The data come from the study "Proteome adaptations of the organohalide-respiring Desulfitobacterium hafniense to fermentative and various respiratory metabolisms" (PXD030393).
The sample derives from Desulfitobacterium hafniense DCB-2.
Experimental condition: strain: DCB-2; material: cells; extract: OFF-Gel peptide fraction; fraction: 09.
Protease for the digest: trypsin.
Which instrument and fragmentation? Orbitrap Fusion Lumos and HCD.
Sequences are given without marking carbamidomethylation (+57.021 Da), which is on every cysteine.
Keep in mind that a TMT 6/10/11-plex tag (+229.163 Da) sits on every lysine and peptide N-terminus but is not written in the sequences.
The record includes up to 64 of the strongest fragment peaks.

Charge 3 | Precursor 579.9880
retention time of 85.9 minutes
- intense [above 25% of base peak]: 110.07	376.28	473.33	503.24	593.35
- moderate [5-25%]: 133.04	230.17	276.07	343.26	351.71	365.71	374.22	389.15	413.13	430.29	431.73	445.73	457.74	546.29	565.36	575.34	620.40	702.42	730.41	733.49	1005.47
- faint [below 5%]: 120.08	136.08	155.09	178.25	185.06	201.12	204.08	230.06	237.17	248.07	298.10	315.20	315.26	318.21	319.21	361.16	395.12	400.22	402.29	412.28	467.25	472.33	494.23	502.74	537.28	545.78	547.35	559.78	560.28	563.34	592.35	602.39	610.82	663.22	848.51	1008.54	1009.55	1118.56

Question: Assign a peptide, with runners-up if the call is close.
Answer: ISYHCDLFPK - 99%

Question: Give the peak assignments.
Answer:
mz,ion
110.07,H immonium
120.08,F immonium
133.04,C(cam) immonium
136.08,Y immonium
230.17,intact tag
237.17,y2^2
248.07,internal CD-28
276.07,internal CD
298.10,internal HC
315.26,a1
343.26,b1
365.71,b4^2
376.28,y1
389.15,internal CDL
402.29,a2
412.28,b2-18
413.13,internal HCD
430.29,b2
445.73,b5^2
473.33,y2
494.23,b6-18^2
503.24,b6^2
559.78,b7^2
560.28,b7^2 13C
565.36,a3
575.34,b3-18
593.35,b3
602.39,y3-18
620.40,y3
702.42,a4
730.41,b4
733.49,y4
848.51,y5
1005.47,b6
1008.54,y6
1009.55,y6 13C
1118.56,b7